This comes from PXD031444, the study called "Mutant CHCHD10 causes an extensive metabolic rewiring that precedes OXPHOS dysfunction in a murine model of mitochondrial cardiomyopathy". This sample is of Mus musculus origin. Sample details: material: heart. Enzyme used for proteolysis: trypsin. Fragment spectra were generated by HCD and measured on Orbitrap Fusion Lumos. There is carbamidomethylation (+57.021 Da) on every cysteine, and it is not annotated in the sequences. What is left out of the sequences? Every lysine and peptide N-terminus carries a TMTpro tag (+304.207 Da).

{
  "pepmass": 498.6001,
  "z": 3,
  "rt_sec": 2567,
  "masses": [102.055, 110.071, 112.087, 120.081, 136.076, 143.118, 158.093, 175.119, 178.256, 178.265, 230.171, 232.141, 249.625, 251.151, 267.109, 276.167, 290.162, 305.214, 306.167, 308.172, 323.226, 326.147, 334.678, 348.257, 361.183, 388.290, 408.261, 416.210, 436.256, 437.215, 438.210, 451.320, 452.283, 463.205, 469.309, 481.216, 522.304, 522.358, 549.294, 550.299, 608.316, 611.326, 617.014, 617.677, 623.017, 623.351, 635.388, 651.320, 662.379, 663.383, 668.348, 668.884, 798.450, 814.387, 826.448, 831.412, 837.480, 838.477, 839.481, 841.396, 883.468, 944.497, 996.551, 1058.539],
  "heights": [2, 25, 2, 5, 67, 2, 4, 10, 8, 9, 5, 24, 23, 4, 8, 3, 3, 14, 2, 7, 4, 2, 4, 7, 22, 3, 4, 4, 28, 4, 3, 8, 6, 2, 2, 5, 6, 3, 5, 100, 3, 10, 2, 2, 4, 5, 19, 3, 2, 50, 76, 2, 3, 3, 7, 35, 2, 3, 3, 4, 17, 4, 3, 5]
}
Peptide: MNLYGLHEGR, 0.99
Mods: only the fixed ones
Monoisotopic mass: 1492.7781 Da
Error: +0.2 ppm
Share of listed intensity explained: 84%
Precursor neutral mass: 1492.778 Da
Order not fixed by the main ion series: none
Peak assignments: imm(E) (102.055); imm(H) (110.071); imm(R-NH3) (112.087); imm(Y) (136.076); y1-NH3 (158.093); y1 (175.119); y2 (232.141); y4^2 (249.625); internal LH (251.151); internal HE (267.109); cleaved tag (305.214); y5^2 (306.167); internal GLH (308.172); y6^2 (334.678); y3 (361.183); a1 (408.261); y7^2 (416.210); b1 (436.256); internal GLHE (437.215); y4-NH3 (481.216); a2 (522.304); b2 (550.299); y5 (611.326); a3 (635.388); y6-NH3 (651.320); b3 (663.383); y6 (668.348); a4 (798.450); y7-NH3 (814.387); b4 (826.448); y7 (831.412); b5 (883.468); y8 (944.497); b6 (996.551); y9 (1058.539)